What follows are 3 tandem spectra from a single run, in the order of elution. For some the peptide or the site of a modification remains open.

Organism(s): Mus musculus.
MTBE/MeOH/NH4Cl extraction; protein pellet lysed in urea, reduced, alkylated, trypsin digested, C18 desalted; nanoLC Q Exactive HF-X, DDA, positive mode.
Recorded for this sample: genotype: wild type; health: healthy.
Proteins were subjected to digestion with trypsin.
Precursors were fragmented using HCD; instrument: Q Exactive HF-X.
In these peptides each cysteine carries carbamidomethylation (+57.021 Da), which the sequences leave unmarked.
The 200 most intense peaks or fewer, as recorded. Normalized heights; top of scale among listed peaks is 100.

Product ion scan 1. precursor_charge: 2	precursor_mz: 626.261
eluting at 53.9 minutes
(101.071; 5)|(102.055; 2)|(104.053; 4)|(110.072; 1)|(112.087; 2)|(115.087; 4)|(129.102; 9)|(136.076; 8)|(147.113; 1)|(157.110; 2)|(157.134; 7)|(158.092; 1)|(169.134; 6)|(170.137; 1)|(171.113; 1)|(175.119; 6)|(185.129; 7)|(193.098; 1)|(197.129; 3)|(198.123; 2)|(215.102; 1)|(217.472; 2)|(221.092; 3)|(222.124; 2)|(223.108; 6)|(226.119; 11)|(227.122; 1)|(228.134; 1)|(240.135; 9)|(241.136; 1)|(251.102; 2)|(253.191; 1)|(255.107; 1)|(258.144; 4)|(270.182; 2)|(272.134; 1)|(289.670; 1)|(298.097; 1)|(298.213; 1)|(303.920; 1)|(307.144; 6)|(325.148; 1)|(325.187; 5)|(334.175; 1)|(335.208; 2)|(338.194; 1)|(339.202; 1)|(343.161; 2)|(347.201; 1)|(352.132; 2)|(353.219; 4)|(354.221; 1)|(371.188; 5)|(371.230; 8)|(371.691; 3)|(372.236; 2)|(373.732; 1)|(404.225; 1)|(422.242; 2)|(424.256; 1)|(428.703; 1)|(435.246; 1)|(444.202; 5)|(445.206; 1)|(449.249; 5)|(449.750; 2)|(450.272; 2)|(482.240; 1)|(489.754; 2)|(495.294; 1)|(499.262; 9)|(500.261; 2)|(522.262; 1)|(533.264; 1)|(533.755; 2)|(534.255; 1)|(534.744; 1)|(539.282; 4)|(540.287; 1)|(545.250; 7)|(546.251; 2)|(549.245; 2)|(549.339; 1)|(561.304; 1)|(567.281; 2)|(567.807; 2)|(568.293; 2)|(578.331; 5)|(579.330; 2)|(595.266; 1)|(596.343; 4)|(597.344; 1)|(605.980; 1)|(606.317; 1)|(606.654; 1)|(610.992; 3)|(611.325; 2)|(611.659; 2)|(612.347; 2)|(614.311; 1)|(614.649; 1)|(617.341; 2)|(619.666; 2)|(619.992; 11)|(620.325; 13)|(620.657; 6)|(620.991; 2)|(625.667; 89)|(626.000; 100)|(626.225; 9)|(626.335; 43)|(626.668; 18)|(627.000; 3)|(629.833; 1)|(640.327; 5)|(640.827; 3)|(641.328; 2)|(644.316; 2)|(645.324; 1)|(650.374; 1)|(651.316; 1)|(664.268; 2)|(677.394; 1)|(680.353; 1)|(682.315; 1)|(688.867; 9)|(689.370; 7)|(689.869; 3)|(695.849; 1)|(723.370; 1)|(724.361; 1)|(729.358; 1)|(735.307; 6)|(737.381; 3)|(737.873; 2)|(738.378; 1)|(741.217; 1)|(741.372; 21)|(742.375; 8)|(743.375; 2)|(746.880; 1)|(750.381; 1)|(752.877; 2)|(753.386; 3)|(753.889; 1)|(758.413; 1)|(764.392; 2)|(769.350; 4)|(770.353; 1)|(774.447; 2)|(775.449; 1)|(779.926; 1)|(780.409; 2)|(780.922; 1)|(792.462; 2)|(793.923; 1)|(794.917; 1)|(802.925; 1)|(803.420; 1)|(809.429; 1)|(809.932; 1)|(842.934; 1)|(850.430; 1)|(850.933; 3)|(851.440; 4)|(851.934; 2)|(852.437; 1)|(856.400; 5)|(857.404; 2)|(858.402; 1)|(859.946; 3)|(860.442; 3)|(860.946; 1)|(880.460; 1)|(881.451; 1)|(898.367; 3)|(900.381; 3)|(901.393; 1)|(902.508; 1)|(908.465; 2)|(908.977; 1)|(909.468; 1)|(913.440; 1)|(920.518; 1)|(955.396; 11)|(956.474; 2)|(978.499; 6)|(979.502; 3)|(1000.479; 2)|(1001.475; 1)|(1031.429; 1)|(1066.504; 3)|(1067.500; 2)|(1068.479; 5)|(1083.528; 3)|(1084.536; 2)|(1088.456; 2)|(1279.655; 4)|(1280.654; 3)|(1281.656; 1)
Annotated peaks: imm M = 104.053; imm R-NH3 = 112.087; imm Y = 136.076; y1-H2O = 157.110; y1-NH3 = 158.092; y1 = 175.119; a2 = 193.098; b2 = 221.092; y3 = 347.201; b3 = 352.132; y4 = 404.225; y5 = 567.281; y6 = 682.315; y7 = 769.350; y7 M+1 = 770.353; y8 = 900.381; y9 = 1031.429; y10 = 1088.456
Putative peptide: YGMMSDYGTAR (prob. 0.85); alternatively anything else (prob. 0.15)
Modifications: none; Observed mass: 1250.507 Da; Cleavage: one end was not made by the enzyme

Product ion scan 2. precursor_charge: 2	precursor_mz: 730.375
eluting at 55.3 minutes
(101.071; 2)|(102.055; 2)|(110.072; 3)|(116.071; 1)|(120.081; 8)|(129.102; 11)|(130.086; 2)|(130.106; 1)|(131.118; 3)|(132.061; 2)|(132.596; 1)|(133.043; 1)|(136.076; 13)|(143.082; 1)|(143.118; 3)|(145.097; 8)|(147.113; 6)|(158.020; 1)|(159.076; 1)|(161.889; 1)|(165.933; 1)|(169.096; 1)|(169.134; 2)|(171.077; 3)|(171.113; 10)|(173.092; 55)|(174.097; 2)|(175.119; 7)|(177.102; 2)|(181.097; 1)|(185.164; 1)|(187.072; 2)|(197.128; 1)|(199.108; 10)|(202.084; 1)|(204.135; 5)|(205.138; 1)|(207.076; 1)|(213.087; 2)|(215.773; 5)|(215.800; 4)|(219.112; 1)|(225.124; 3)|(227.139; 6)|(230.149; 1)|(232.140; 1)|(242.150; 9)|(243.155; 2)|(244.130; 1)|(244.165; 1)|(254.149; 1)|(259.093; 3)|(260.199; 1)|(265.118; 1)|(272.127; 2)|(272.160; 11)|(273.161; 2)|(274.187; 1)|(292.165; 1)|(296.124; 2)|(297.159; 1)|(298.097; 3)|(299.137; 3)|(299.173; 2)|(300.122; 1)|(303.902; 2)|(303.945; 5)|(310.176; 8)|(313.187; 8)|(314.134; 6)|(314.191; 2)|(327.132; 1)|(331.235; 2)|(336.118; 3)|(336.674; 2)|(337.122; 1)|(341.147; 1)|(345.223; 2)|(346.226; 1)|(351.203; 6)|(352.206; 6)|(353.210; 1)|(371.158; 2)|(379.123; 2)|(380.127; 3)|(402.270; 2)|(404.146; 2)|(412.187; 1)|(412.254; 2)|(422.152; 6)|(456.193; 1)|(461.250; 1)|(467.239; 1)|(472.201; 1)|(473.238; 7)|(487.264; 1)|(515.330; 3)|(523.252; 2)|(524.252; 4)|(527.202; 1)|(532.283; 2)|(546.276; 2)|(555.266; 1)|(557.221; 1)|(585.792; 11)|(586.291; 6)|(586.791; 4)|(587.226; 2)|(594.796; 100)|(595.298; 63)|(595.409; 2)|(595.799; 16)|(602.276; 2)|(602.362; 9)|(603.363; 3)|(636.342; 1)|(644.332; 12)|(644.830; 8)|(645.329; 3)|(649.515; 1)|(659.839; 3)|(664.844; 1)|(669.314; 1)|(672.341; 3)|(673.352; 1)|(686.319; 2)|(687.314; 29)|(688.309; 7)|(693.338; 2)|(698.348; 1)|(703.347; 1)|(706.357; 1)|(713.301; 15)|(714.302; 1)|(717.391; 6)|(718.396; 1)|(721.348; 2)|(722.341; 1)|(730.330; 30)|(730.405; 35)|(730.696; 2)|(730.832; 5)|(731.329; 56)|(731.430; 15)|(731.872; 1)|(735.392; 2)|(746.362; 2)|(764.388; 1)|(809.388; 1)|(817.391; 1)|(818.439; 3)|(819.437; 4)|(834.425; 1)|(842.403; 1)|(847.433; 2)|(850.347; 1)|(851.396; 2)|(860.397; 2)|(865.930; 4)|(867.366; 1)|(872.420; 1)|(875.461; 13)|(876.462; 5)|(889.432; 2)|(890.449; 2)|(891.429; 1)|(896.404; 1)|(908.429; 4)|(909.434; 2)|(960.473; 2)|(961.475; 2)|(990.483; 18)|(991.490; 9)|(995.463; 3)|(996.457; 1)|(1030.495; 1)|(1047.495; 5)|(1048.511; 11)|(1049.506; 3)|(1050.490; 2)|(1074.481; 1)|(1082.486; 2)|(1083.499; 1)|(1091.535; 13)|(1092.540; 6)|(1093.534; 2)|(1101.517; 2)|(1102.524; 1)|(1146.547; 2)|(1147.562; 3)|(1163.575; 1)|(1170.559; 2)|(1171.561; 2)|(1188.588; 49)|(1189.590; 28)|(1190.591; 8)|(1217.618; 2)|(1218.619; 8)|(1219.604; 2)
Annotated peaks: internal AV-CO = 143.118; a2 = 145.097; internal GT = 159.076; internal VP-CO = 169.134; internal AV = 171.113; b2 = 173.092; b2 M+1 = 174.097; y1 = 175.119; internal PT-H2O = 181.097; internal VP = 197.128; internal PT = 199.108; internal GLA = 242.150; internal GLA M+1 = 243.155; a3 = 244.165; b3-H2O = 254.149; b3 = 272.160; b3 M+1 = 273.161; y2 = 274.187; internal PTD-H2O = 296.124; internal PTD = 314.134; y3 = 345.223; b4-H2O = 351.203; internal PTDG = 371.158; internal PTDGT = 472.201; y5 = 515.330; y11^2+ = 546.276; y12-H2O^2+ = 585.792; y12-H2O^2+ M+1 = 586.291; y12-H2O^2+ M+2 = 586.791; y12^2+ = 594.796; y12^2+ M+1 = 595.298; y12^2+ M+2 = 595.799; y6 = 602.362; y6 M+1 = 603.363; y13^2+ = 644.332; y13^2+ M+1 = 644.830; y13^2+ M+2 = 645.329; y7 = 717.391; y7 M+1 = 718.396; y8 = 818.439; y9 = 875.461; y9 M+1 = 876.462; y10 = 990.483; y10 M+1 = 991.490; y11 = 1091.535; y11 M+1 = 1092.540; y11 M+2 = 1093.534; y12-NH3 = 1171.561; y12 = 1188.588; y12 M+1 = 1189.590; y12 M+2 = 1190.591
Putative peptide: TAVPTDGTDSGLAVR (prob. 0.99)
Modifications: none; Observed mass: 1458.735 Da; Cleavage: one end was not made by the enzyme

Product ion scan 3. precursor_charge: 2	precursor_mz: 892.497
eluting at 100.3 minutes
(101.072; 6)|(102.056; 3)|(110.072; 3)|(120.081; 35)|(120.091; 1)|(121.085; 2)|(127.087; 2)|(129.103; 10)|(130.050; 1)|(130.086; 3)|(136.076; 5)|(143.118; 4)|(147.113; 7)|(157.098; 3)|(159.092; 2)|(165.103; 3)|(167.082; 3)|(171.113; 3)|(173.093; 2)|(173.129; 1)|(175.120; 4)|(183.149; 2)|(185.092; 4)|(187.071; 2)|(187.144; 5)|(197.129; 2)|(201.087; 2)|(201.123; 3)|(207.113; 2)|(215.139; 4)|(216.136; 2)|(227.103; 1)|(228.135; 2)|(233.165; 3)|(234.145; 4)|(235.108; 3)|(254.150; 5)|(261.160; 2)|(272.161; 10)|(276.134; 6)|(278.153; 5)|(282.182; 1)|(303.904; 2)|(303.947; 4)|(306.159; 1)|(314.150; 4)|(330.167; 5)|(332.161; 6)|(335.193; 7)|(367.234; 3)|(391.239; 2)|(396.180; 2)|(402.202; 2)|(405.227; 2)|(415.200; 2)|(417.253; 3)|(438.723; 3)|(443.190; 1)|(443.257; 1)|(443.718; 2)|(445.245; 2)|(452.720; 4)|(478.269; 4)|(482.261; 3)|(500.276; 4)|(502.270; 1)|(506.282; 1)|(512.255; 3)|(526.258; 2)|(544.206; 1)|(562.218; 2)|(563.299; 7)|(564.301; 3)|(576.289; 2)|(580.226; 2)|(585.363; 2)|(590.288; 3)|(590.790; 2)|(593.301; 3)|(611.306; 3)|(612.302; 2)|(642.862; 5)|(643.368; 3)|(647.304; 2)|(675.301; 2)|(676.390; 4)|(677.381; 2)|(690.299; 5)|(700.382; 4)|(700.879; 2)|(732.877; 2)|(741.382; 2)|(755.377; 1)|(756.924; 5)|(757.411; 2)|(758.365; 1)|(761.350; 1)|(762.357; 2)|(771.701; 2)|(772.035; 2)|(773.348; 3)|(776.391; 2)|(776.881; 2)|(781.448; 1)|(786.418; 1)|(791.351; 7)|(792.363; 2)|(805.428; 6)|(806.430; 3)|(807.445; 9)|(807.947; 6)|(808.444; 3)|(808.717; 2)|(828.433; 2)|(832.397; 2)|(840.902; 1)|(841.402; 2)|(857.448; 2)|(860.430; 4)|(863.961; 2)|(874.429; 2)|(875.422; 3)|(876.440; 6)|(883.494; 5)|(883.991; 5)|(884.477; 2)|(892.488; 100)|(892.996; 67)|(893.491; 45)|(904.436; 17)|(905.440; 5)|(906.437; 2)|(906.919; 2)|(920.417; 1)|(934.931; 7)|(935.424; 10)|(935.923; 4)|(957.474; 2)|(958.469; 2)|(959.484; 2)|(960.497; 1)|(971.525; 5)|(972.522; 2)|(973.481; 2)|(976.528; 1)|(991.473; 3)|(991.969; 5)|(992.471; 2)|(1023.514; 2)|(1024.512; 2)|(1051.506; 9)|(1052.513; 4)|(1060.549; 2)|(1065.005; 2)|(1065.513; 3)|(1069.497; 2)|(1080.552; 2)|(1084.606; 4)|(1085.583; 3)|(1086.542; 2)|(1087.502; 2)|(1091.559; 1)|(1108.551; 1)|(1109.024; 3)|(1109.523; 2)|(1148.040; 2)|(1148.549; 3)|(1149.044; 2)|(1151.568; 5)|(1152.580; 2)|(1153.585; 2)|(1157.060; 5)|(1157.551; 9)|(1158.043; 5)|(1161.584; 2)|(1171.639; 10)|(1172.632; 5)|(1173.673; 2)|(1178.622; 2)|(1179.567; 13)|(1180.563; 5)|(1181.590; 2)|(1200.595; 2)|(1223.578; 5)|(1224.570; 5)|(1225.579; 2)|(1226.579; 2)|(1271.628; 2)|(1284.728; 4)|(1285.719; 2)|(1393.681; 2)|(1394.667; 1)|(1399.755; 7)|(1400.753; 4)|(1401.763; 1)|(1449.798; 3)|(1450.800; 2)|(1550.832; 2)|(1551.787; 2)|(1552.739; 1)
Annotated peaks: imm Q = 101.072; y1-H2O = 129.103; y1-NH3 = 130.086; y1 = 147.113; y2-H2O = 216.136; y2 = 234.145; b3-H2O = 254.150; b3 = 272.161; y3 = 335.193; b4-H2O = 367.234; b5-H2O = 482.261; b5 = 500.276; y12^2+ = 642.862; y12^2+ M+1 = 643.368; b7 = 700.382; y14^2+ = 756.924; b8 = 828.433; parent-H2O^2+ = 883.494; parent-H2O^2+ M+1 = 883.991; y10 = 1084.606; y12 = 1284.728; y13 = 1399.755; y13 M+1 = 1400.753; y13 M+2 = 1401.763; b14 = 1449.798; b14 M+1 = 1450.800; b15 = 1550.832
Putative peptide: SALLDSIQN(-17.03)LQVALTSK (prob. 0.20); alternatively SALLDSIQ(-17.03)NLQVALTSK (prob. 0.10); alternatively SALLDSIQNLQ(-17.03)VALTSK (prob. 0.10); alternatively anything else (prob. 0.60)
Positional isomers that this scan does not fully resolve.
Observed mass: 1782.979 Da